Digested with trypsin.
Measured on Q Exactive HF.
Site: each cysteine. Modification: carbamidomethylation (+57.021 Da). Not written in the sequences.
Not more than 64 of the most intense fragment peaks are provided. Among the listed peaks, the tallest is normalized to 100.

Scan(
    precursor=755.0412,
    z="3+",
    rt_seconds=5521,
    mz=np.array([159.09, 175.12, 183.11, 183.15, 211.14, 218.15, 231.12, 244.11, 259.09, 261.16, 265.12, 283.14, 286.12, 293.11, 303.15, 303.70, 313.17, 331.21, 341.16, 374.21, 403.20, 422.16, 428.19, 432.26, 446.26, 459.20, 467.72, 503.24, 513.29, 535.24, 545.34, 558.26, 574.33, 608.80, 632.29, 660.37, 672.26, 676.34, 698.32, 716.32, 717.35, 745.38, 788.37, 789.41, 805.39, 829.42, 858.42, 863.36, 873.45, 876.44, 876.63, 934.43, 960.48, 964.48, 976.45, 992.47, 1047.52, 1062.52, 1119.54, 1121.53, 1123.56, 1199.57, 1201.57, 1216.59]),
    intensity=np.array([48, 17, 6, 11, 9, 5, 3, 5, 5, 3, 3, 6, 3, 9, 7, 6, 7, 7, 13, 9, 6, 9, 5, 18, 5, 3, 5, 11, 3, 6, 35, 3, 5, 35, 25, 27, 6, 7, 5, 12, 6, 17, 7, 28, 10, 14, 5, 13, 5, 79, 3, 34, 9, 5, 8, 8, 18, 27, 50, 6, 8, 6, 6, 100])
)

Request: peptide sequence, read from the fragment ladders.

The precursor is at m/z 755.0412, its charge is 3+, and its neutral mass is 2262.102 Da.

In the y series, reading runs from the C-terminus and begins at water plus a proton (19.018):
y1 175.12: +156.10 = R
y? 331.21: +156.09 = possibly R, or G + V (order not shown)
y? 432.26: +101.05 = T
y? 545.34: +113.08 = L/I
y? 660.37: +115.03 = D
y? 789.41: +129.04 = E
y? 876.44: +87.03 = S
y? 1062.52: +186.08 = W
y? 1119.54: +57.02 = G
y? 1216.59: +97.05 = P
Delta (MH+ - last y): 1046.52 = an unassigned stretch

Here is the b series, read from the N-terminus and starting from a proton (1.007):
b? 303.15: +302.14 = an unassigned stretch
b? 513.29: +210.14 = possibly L/I + P (order not shown)
b? 676.34: +163.05 = Y
b? 805.39: +129.05 = E
b? 934.43: +129.04 = E
b? 1047.52: +113.09 = L/I

These steps get as far as <gap 302.14><gap 210.14>YEELPGWSEDLT<gap 156.09>R, leaving the gaps open. L stands for leucine or isoleucine, which have the same mass.

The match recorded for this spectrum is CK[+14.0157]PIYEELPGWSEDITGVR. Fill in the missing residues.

C[+57.0215]K[+14.0157] accounts for the 302.14 gap (calc. 302.141).
PI accounts for the 210.14 gap (calc. 210.137).
GV accounts for the 156.09 gap (calc. 156.090).
Calculated mass 2262.099 Da; observed 2262.102 Da.

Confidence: 0.90
Peak identities: 159.09 (imm. W); 175.12 (y1); 183.15 (int PI-CO); 211.14 (int PI); 244.11 (int GW); 259.09 (int EE); 265.12 (int YE-CO); 286.12 (b2-NH3); 293.11 (int YE); 303.15 (b2); 331.21 (y3); 341.16 (int PGW); 374.21 (int PIY); 403.20 (b6(2+)); 422.16 (int YEE); 428.19 (int PGWS); 432.26 (y4); 467.72 (b7(2+)); 513.29 (b4); 535.24 (int IYEE); 545.34 (y5); 608.80 (y11(2+)); 632.29 (int PIYEE); 660.37 (y6); 672.26 (int PGWSED); 676.34 (b5); 745.38 (int PIYEEL); 789.41 (y7); 805.39 (b6); 876.44 (y8); 934.43 (b7); 1047.52 (b8); 1062.52 (y9); 1119.54 (y10); 1199.57 (y11-NH3); 1216.59 (y11)